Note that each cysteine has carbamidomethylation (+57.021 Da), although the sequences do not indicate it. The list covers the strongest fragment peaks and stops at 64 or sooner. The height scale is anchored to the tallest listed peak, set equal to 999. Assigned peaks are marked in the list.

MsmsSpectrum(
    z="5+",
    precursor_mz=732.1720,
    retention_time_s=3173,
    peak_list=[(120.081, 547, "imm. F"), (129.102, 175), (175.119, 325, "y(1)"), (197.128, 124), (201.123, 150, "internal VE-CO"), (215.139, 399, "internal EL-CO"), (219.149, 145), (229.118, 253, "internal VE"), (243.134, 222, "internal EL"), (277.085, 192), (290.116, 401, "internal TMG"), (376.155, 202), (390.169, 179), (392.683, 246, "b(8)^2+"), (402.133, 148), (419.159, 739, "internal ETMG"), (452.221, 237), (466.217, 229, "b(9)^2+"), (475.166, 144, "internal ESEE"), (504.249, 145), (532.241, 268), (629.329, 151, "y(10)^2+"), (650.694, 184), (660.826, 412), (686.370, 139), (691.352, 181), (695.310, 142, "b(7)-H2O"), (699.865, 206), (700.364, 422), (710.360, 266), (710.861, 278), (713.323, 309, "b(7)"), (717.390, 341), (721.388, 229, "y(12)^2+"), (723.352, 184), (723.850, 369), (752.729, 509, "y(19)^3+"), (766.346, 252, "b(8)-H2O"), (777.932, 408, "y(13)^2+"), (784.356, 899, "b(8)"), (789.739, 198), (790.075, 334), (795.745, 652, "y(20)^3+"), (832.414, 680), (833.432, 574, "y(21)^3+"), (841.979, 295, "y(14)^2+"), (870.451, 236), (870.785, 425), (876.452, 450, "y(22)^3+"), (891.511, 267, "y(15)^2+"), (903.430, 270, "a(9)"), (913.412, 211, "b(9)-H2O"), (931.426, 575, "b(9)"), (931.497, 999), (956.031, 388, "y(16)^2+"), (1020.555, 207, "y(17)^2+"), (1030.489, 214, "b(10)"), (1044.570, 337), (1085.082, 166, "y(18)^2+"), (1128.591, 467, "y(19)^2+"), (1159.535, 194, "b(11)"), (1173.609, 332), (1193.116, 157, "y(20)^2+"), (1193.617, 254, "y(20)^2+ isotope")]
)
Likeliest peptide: EGRPSGEAFVELESEEEVKLALKKDRETMGHR
Certainty: 0.99
PTMs: none
Formula: C155H254N46O54S
Monoisotopic mass: 3655.8264 Da
Bond coverage: 16 of 31
Protein match: Heterogeneous nuclear ribonucleoprotein H2 (HNRNPH2, P55795)
Residues: 50-81
Protein's organism: Homo sapiens
Measured neutral mass: 3655.824 Da
Residues whose order the peaks leave open: E1-E7, A21-L22, K23-H31

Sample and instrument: Origin (species): Homo sapiens. Recorded for this sample: clinical group: histologically normal; time: fetal; material: ovary; extract: basic reversed-phase peptide fractionation; method: basic reversed-phase fractionation, LTQ Orbitrap Elite; fraction: 14. The proteins had been digested by trypsin. Fragmentation was carried out by HCD.